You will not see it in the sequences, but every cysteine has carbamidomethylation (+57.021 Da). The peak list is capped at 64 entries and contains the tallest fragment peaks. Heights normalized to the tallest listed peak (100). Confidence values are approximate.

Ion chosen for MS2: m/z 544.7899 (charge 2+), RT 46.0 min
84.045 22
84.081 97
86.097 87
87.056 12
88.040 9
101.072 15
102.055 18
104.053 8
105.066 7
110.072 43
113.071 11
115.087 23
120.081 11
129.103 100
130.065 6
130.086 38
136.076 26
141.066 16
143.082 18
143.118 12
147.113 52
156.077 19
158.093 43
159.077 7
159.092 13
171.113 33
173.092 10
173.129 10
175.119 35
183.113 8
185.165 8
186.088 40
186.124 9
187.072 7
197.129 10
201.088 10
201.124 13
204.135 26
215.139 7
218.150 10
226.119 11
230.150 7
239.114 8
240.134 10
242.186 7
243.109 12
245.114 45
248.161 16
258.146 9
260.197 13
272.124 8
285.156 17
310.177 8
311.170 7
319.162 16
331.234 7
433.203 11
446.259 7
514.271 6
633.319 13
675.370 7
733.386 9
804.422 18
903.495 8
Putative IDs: {"LGANVTVNDGK picked at isotope +1": "probable"}
Modifications: none; Chemical formula: C45H78N14O17; Calculated monoisotopic mass: 1086.5669 Da; Explained intensity: 44%; Cleavages seen: 6 of 10; Precursor neutral mass: 1087.565 Da (M+1 peak)
Interpreted peaks:
84.045 22 unknown
84.081 97 imm. K-NH3
86.097 87 imm. L/I
87.056 12 imm. N
88.040 9 imm. D
101.072 15 unknown
102.055 18 unknown
104.053 8 unknown
105.066 7 unknown
110.072 43 unknown
113.071 11 unknown
115.087 23 unknown
120.081 11 unknown
129.103 100 y1-H2O+
130.065 6 unknown
130.086 38 y1-NH3+
136.076 26 unknown
141.066 16 unknown
143.082 18 unknown
143.118 12 a2+
147.113 52 y1+
156.077 19 unknown
158.093 43 unknown
159.077 7 unknown
159.092 13 unknown
171.113 33 b2+
173.092 10 unknown
173.129 10 unknown
175.119 35 unknown
183.113 8 unknown
185.165 8 unknown
186.088 40 unknown
186.124 9 y2-H2O+
187.072 7 unknown
197.129 10 unknown
201.088 10 unknown
201.124 13 unknown
204.135 26 y2+
215.139 7 unknown
218.150 10 unknown
226.119 11 unknown
230.150 7 unknown
239.114 8 unknown
240.134 10 unknown
242.186 7 unknown
243.109 12 GAN internal
245.114 45 unknown
248.161 16 unknown
258.146 9 unknown
260.197 13 unknown
272.124 8 unknown
285.156 17 ANV internal
310.177 8 unknown
311.170 7 unknown
319.162 16 y3+
331.234 7 unknown
433.203 11 y4+
446.259 7 unknown
514.271 6 unknown
633.319 13 y6+
675.370 7 unknown
733.386 9 unknown
804.422 18 unknown
903.495 8 unknown

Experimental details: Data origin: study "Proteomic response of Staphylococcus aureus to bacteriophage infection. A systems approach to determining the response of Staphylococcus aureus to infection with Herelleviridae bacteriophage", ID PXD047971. Organism of origin: Staphylococcus aureus. Proteins were digested with trypsin. Spectra from Q Exactive HF.